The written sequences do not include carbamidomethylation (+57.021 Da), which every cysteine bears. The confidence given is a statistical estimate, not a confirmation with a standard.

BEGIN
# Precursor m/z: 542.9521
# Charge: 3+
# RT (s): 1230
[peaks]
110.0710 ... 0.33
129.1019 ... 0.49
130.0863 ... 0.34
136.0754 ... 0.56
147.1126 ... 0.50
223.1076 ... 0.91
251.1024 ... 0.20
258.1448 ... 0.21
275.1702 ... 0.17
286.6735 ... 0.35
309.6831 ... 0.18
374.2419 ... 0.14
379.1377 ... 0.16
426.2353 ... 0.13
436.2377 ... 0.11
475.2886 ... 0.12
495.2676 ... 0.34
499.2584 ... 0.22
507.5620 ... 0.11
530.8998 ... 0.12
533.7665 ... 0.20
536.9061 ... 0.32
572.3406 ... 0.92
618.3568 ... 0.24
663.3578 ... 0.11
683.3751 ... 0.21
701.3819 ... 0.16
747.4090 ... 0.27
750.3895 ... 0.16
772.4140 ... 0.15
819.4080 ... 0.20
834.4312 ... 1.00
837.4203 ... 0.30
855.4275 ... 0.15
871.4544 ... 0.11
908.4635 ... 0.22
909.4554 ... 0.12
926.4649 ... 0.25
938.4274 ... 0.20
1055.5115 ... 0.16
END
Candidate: ENLRPASSAEPTVQK
Probability correct: 0.99
Other candidates: none
Modifications: none | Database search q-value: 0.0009 | From protein: Junctophilin-3 (Jph3, Q9ET77) | Measured neutral mass: 1625.834 Da | Residues whose order the peaks leave open: E1-S8
What each peak is: 572.3406 is y5 | 147.1126 is y1 | 129.1019 is y1-H2O | 286.6735 is y5²⁺ | 495.2676 is b4-H2O | 130.0863 is y1-NH3 | 837.4203 is b8-H2O | 926.4649 is b9 | 908.4635 is b9-H2O | 683.3751 is y6-H2O | 258.1448 is y2-NH3 | 275.1702 is y2 | 701.3819 is y6 | 750.3895 is b7-H2O | 1055.5115 is b10 | 772.4140 is y7 | 855.4275 is b8 | 374.2419 is y3 | 426.2353 is int PTVQ | 475.2886 is y4 | 909.4554 is b9-NH3 | 663.3578 is b6-H2O

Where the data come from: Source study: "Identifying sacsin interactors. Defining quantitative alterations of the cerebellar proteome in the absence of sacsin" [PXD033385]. The study's record names Homo sapiens and Mus musculus. Conditions of this sample: strain: C57BL/6; material: cerebellum; genotype: wild type; extract: whole tissue lysate (8 M urea); method: Orbitrap Exploris 480. The proteins underwent trypsin digestion. Fragmentation: HCD.